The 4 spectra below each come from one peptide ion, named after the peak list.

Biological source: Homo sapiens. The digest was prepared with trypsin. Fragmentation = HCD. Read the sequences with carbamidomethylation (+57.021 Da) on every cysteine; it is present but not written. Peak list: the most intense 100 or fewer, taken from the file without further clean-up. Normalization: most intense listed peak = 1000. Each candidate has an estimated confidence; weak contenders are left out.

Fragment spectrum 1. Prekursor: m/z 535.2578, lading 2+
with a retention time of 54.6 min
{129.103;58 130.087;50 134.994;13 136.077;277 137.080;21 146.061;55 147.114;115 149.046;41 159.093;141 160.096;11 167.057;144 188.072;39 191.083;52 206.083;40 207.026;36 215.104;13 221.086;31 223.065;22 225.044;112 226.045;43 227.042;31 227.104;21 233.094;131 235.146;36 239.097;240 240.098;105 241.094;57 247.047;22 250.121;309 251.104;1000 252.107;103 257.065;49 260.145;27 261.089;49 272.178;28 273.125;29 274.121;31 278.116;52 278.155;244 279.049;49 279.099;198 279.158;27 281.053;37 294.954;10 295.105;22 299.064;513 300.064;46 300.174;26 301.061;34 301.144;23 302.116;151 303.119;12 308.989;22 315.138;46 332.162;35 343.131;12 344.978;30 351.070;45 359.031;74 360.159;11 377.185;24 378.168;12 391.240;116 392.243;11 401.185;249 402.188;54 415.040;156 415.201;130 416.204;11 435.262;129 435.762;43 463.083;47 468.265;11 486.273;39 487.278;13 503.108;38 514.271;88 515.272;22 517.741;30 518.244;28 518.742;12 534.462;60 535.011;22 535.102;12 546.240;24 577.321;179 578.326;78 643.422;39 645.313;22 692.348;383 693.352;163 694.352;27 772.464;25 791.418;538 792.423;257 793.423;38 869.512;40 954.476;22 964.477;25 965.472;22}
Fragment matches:
251.104  a2
791.418  y6
692.348  y5
136.077  imm(Y)
792.423  y6+i
401.185  int. VDW
278.155  y2
279.099  b2
577.321  y4
693.352  y5+i
302.116  int. DW
159.093  imm(W)
415.201  int. DWI
391.240  y3
147.114  y1
252.107  a2+i
514.271  int. VDWI
578.326  y4+i
129.103  y1-H2O
402.188  int. VDW+i
130.087  y1-NH3
261.089  b2-H2O
793.423  y6+2i
274.121  int. DW-CO
272.178  int. WI-CO
260.145  y2-H2O
279.158  y2+i
694.352  y5+2i
300.174  int. WI
546.240  int. DWIM
515.272  int. VDWI+i
954.476  y7
137.080  imm(Y)+i
215.104  int. VD
303.119  int. DW+i
378.168  b3
392.243  y3+i
360.159  b3-H2O
160.096  imm(W)+i
416.204  int. DWI+i
Call: N(deam)YVDWIMK
Est. probability: 0.99
Taxon: Homo sapiens; Measured neutral mass: 1068.501 Da

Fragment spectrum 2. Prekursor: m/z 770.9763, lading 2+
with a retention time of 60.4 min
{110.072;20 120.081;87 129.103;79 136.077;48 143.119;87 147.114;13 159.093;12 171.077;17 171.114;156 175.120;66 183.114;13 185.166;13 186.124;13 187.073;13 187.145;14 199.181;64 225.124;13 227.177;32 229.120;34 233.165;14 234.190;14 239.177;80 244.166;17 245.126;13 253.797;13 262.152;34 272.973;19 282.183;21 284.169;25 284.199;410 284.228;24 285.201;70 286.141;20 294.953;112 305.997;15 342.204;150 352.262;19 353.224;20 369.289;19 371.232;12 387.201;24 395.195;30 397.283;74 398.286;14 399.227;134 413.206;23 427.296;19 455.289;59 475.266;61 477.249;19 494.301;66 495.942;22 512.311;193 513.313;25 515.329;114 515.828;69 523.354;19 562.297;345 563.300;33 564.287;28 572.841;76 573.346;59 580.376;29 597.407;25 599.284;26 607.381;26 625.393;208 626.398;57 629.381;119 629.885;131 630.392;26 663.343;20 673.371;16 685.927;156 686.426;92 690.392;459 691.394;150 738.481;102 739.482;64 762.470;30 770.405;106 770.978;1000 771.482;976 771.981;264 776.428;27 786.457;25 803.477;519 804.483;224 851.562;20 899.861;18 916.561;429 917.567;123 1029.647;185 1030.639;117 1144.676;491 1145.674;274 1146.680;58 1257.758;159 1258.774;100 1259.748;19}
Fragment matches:
770.978  prec^2
771.482  prec^2+i
803.477  y7
1144.676  y10
690.392  y6
916.561  y8
284.199  b3
562.297  y5
1145.674  y10+i
771.981  prec^2+2i
804.483  y7+i
625.393  b6
512.311  b5
1029.647  y9
1257.758  y11
685.927  y12^2
171.114  b2
691.394  y6+i
342.204  int. LID
629.885  y11^2+i
917.567  y8+i
629.381  y11^2
515.329  y9^2
738.481  b7
686.426  y12^2+i
143.119  a2
572.841  y10^2
397.283  b4
285.201  b3+i
515.828  y9^2+i
175.120  y1
494.301  b5-H2O
739.482  b7+i
199.181  int. LL-CO
475.266  y4
573.346  y10^2+i
455.289  int. LLID
1146.680  y10+2i
626.398  b6+i
262.152  y2
229.120  int. ID
563.300  y5+i
227.177  int. LL
762.470  prec-NH3^2
607.381  b6-H2O
630.392  y11^2+2i
786.457  y7-NH3
513.313  b5+i
851.562  b8
369.289  a4
673.371  y6-NH3
398.286  b4+i
245.126  y2-NH3
Call: GLLIDLLIKSNVSR
Est. probability: 0.99
Taxon: Homo sapiens; Measured neutral mass: 1539.938 Da

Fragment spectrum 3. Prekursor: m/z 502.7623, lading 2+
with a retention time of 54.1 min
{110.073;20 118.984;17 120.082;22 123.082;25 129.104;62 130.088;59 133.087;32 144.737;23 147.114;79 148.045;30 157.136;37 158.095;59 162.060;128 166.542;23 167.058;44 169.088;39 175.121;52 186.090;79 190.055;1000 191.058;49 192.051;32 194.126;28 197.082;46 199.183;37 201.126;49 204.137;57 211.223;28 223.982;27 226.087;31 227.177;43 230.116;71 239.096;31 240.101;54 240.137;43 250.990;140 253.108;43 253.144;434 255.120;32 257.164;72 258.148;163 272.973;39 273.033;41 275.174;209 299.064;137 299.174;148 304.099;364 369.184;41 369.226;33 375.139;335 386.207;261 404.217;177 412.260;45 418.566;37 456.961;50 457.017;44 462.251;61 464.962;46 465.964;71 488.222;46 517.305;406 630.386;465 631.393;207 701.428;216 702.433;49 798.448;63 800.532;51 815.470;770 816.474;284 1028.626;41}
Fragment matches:
190.055  b1
815.470  y7
630.386  y5
517.305  y4
304.099  b2
375.139  b3
816.474  y7+i
386.207  y3-H2O
701.428  y6
275.174  y2
631.393  y5+i
404.217  y3
258.148  y2-NH3
299.174  int. NAL
162.060  a1
147.114  y1
186.090  int. NA
257.164  y2-H2O
798.448  y7-NH3
129.104  y1-H2O
130.088  y1-NH3
158.095  int. NA-CO
240.101  b2-CH4SO
191.058  b1+i
702.433  y6+i
488.222  b4
412.260  int. NALL
227.177  int. LL
199.183  int. LL-CO
Call: (ac)-M(ox)NALLEQK
Est. probability: 0.99
Taxon: Homo sapiens; Measured neutral mass: 1003.510 Da

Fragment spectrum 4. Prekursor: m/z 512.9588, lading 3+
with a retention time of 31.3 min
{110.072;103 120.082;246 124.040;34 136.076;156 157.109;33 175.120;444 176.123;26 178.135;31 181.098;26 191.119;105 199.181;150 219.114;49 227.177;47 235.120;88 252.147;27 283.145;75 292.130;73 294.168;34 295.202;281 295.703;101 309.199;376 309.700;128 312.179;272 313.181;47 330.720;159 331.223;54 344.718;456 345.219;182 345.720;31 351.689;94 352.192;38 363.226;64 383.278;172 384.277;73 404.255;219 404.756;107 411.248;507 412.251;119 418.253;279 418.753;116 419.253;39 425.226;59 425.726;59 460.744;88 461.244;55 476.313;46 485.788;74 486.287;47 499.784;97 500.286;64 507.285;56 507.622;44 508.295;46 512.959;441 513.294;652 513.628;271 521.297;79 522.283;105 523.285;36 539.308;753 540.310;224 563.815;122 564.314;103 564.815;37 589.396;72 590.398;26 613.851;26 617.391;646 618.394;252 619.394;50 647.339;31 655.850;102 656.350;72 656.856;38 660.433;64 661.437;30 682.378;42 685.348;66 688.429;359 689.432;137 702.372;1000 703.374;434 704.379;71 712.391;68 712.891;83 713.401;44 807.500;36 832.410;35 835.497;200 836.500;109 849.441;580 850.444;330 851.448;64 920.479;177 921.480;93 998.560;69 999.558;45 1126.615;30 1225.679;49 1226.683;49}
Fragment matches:
702.372  y5
539.308  y4
513.294  prec^3+i
617.391  b5
849.441  y6
411.248  y3
344.718  b6^2
175.120  y1
512.959  prec^3
703.374  y5+i
309.199  b5^2
688.429  b6
850.444  y6+i
418.253  b7^2
312.179  y2
513.628  prec^3+2i
618.394  b5+i
120.082  imm(F)
540.310  y4+i
835.497  b7
345.219  b6^2+i
920.479  y7
383.278  b3
136.076  imm(Y)
199.181  a2
689.432  b6+i
309.700  b5^2+i
563.815  b9^2
412.251  y3+i
418.753  b7^2+i
836.500  b7+i
522.283  y4-NH3
191.119  int. AF-CO
564.314  b9^2+i
110.072  imm(H)
655.850  y10^2
499.784  b8^2
351.689  y5^2
921.480  y7+i
235.120  int. PH
460.744  y7^2
712.891  y11^2+i
521.297  y4-H2O
292.130  int. YQ
589.396  a5
656.350  y10^2+i
704.379  y5+2i
998.560  b8
712.391  y11^2
685.348  y5-NH3
660.433  a6
851.448  y6+2i
500.286  b8^2+i
425.726  y6^2+i
425.226  y6^2
507.285  prec-NH3^3
461.244  y7^2+i
619.394  b5+2i
1225.679  b10
219.114  int. AF
1226.683  b10+i
313.181  y2+i
227.177  b2
999.558  b8+i
507.622  prec-NH3^3+i
419.253  b7^2+2i
352.192  y5^2+i
656.856  y10^2+2i
564.815  b9^2+2i
523.285  y4-NH3+i
807.500  a7
832.410  y6-NH3
294.168  y2-H2O
157.109  y1-H2O
647.339  y10-NH3^2
345.720  b6^2+2i
661.437  a6+i
1126.615  b9
176.123  y1+i
590.398  a5+i
Call: LLRPHAFYQVHR
Est. probability: 0.99
Taxon: Homo sapiens; Measured neutral mass: 1535.855 Da